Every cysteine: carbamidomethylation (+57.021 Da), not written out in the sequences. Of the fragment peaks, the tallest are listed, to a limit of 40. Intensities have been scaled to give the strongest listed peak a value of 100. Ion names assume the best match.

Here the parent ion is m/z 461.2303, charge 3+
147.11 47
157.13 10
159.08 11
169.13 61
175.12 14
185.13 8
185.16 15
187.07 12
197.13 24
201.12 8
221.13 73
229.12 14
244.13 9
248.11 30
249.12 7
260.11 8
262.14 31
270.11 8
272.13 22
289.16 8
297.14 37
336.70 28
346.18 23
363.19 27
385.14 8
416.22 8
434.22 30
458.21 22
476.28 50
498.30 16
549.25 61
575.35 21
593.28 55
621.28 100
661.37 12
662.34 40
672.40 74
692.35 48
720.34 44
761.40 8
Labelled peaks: 147.11 y1; 244.13 y2-H2O; 262.14 y2; 272.13 b2; 363.19 y3; 416.22 y4-H2O; 434.22 y4; 458.21 b3; 549.25 y5; 593.28 a4; 621.28 b4; 662.34 y6; 692.35 a5; 720.34 b5; 761.40 y7
Peptide matches:
1. RDWYVIDATDK (very strong)
Mods: none; Chemical formula: C62H92N16O20; Calculated mass: 1380.6674 Da; Matched intensity: 49%; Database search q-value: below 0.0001; Organism: Cupriavidus metallidurans

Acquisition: Taxonomy: Cupriavidus metallidurans CH34. Recorded for this sample: medium: Tris-buffered mineral salt medium with sodium gluconate. The digestion used trypsin. Spectra from Orbitrap Exploris 480, fragmentation method HCD.